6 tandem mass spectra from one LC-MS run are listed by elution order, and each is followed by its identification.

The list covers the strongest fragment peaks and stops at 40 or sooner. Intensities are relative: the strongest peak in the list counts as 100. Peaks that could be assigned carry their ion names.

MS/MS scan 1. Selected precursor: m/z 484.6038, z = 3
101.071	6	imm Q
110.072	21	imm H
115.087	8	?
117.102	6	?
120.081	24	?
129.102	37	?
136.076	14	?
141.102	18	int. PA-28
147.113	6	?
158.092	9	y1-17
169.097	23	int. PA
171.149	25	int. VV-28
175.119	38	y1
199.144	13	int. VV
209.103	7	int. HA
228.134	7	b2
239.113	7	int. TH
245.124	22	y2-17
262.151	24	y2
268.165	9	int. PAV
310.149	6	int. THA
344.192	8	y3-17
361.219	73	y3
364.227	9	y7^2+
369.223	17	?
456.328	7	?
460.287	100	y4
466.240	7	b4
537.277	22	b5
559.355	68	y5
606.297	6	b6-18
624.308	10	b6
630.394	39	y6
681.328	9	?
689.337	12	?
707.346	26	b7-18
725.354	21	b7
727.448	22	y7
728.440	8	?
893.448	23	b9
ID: VQTHASTPAVVVSR (prob. 99%)

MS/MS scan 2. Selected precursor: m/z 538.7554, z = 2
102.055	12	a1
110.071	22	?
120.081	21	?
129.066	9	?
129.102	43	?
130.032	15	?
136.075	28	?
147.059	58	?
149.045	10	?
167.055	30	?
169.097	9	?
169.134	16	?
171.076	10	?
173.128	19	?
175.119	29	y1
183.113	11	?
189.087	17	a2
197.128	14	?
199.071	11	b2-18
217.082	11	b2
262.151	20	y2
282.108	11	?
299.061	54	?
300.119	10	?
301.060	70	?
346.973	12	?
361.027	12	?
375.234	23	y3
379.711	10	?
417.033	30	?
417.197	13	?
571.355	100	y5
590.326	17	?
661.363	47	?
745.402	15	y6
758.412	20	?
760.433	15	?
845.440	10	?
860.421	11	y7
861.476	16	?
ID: ESDC[+71.0371]PVLSR (prob. 90%)

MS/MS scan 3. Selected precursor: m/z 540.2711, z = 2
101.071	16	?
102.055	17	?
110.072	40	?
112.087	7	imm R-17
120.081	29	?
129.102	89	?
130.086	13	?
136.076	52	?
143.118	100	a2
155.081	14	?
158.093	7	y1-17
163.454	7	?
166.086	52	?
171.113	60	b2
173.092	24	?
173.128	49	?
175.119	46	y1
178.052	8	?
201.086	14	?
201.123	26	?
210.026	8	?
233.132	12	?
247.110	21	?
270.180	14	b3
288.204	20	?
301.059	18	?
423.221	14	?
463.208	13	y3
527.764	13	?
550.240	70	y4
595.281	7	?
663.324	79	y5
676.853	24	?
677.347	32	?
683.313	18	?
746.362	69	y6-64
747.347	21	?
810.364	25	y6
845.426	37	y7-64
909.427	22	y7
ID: AVVM[+15.9949]ISC[+71.0371]NR (prob. 90%)

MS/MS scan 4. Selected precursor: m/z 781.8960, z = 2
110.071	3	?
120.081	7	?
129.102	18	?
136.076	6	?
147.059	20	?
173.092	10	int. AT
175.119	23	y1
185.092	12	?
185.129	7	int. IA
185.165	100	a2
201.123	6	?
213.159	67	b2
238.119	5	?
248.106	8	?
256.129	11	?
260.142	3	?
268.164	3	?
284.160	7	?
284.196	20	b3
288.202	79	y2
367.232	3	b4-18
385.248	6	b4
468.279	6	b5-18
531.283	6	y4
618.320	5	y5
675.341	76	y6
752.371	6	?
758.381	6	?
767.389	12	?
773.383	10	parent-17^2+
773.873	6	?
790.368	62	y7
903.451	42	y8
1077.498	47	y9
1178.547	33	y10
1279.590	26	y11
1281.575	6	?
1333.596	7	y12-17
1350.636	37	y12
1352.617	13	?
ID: VIATTC[+71.0371]LDGSQDLR (prob. 90%)

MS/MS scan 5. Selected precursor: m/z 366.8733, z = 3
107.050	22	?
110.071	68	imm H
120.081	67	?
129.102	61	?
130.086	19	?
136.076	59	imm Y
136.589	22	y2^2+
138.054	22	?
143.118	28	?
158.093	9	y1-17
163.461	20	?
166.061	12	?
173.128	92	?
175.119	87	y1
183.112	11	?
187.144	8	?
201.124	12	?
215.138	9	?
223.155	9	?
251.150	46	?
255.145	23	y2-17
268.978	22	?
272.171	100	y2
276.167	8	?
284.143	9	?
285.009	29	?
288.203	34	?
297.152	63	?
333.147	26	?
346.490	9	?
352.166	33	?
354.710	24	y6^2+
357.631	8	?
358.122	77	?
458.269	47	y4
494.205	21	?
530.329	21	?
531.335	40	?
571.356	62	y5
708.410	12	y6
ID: NYLHLSVPR (prob. 99%)

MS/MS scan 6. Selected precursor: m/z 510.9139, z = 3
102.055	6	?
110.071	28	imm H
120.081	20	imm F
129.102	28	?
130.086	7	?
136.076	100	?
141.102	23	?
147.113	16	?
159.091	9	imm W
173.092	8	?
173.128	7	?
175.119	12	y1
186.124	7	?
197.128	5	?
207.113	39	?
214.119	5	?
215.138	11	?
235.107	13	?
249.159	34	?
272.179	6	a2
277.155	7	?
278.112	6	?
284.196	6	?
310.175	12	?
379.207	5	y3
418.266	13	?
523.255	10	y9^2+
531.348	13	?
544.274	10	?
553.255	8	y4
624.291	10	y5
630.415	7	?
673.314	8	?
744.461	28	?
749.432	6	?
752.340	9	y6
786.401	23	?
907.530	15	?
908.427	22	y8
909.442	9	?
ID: LWADHGVQAC[+71.0371]FGR (prob. 90%)
Likely also present: IYNVIGTIK, charge 2, m/z 510.81; its peaks: y1 147.113, b2 277.155, y4 418.266, y5 531.348, y6 630.415, y7 744.461

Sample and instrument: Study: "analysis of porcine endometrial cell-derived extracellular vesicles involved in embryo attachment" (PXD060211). The sample is from Sus scrofa domesticus. Conditions of this sample: strain: primary endometrial cells; material: extracellular vesicles from cell culture medium; medium: DMEM without fetal bovine serum. The proteins underwent trypsin digestion. Instrument | Q Exactive.